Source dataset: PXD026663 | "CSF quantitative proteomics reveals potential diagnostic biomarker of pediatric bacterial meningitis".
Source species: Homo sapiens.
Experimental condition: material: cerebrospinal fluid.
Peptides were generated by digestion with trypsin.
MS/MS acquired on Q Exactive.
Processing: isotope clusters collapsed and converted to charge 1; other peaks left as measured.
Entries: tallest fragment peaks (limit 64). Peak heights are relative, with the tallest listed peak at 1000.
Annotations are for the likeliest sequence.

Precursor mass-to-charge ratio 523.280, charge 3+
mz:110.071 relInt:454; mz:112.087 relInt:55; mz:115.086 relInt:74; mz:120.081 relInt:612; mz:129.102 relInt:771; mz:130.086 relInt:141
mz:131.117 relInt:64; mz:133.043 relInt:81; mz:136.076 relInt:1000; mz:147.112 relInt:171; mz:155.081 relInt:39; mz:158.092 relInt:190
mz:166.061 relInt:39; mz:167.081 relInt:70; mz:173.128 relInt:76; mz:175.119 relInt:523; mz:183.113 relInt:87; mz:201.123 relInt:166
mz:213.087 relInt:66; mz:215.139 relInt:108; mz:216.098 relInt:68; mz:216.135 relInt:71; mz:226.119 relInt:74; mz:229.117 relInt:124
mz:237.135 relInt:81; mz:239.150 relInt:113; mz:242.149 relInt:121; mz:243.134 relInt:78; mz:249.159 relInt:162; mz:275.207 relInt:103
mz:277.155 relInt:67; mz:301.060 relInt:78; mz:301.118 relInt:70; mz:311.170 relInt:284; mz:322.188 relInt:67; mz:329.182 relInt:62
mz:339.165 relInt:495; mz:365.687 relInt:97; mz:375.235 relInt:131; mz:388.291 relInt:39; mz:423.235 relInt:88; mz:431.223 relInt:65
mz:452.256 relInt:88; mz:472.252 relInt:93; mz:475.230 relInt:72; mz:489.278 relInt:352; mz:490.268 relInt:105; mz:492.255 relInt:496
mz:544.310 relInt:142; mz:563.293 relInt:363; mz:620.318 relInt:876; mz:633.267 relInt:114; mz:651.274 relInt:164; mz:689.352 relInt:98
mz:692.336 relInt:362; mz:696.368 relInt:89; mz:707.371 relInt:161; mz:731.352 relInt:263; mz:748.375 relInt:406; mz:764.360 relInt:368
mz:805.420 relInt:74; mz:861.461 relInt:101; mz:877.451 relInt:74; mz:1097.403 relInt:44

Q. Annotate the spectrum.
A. {"R-NH3 immonium": 112.09, "Y immonium": 136.08, "y1-NH3": 158.09, "y1": 175.12, "b2": 216.14, "int. NTL-H2O": 311.17, "int. NTL": 329.18, "y6-H2O^2": 365.69, "y3": 375.24, "b4": 431.22, "y4-NH3": 472.25, "y4": 489.28, "b5": 544.31, "y5": 620.32, "b6": 707.37, "y6-NH3": 731.35, "y6": 748.38, "y7": 861.46}

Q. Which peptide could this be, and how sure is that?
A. SKNTLYLQMNSLR 99%

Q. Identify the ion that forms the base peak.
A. The peak at m/z 136.076 is assigned to Y immonium, which represents the immonium ion of tyrosine.